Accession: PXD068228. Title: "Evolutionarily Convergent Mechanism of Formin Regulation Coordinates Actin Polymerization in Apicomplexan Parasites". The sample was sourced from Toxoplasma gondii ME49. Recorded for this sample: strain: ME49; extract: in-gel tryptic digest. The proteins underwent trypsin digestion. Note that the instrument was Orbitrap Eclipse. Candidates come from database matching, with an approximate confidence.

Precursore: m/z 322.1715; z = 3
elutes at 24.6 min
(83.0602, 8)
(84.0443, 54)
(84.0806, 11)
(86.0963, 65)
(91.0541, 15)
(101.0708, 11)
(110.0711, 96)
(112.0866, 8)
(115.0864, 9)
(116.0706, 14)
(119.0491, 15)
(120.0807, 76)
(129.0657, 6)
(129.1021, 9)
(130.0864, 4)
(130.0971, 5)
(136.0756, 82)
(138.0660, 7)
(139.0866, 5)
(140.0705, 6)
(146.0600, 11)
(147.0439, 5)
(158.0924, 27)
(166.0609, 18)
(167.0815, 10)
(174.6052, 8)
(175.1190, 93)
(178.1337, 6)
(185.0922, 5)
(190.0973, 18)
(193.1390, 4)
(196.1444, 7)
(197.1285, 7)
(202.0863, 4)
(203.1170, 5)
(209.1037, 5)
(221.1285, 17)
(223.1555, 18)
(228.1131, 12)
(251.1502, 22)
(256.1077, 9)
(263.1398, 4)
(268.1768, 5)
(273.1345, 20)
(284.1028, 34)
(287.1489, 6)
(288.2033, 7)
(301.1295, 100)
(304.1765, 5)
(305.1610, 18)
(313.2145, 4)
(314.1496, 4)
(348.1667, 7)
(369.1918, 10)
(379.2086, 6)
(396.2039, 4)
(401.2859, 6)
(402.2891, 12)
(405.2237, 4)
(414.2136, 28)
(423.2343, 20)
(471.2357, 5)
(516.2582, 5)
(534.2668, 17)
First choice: YHLQTFR (confidence 75%) or something else (confidence 25%)
Fragment matches:
(83.0602, 8) "unassigned"
(84.0443, 54) "imm(Q-NH3)"
(84.0806, 11) "unassigned"
(86.0963, 65) "imm(L/I)"
(91.0541, 15) "unassigned"
(101.0708, 11) "imm(Q)"
(110.0711, 96) "imm(H)"
(112.0866, 8) "imm(R-NH3)"
(115.0864, 9) "unassigned"
(116.0706, 14) "unassigned"
(119.0491, 15) "unassigned"
(120.0807, 76) "imm(F)"
(129.0657, 6) "unassigned"
(129.1021, 9) "unassigned"
(130.0864, 4) "unassigned"
(130.0971, 5) "unassigned"
(136.0756, 82) "imm(Y)"
(138.0660, 7) "unassigned"
(139.0866, 5) "unassigned"
(140.0705, 6) "unassigned"
(146.0600, 11) "unassigned"
(147.0439, 5) "unassigned"
(158.0924, 27) "y1-NH3"
(166.0609, 18) "unassigned"
(167.0815, 10) "unassigned"
(174.6052, 8) "unassigned"
(175.1190, 93) "y1"
(178.1337, 6) "unassigned"
(185.0922, 5) "unassigned"
(190.0973, 18) "unassigned"
(193.1390, 4) "unassigned"
(196.1444, 7) "unassigned"
(197.1285, 7) "unassigned"
(202.0863, 4) "unassigned"
(203.1170, 5) "y3-H2O++"
(209.1037, 5) "unassigned"
(221.1285, 17) "unassigned"
(223.1555, 18) "internal HL-CO"
(228.1131, 12) "unassigned"
(251.1502, 22) "internal HL"
(256.1077, 9) "unassigned"
(263.1398, 4) "unassigned"
(268.1768, 5) "unassigned"
(273.1345, 20) "a2"
(284.1028, 34) "unassigned"
(287.1489, 6) "unassigned"
(288.2033, 7) "unassigned"
(301.1295, 100) "b2"
(304.1765, 5) "y2-H2O"
(305.1610, 18) "y2-NH3"
(313.2145, 4) "unassigned"
(314.1496, 4) "unassigned"
(348.1667, 7) "unassigned"
(369.1918, 10) "unassigned"
(379.2086, 6) "internal HLQ"
(396.2039, 4) "b3-H2O"
(401.2859, 6) "unassigned"
(402.2891, 12) "unassigned"
(405.2237, 4) "y3-H2O"
(414.2136, 28) "b3"
(423.2343, 20) "y3"
(471.2357, 5) "unassigned"
(516.2582, 5) "unassigned"
(534.2668, 17) "y4-NH3"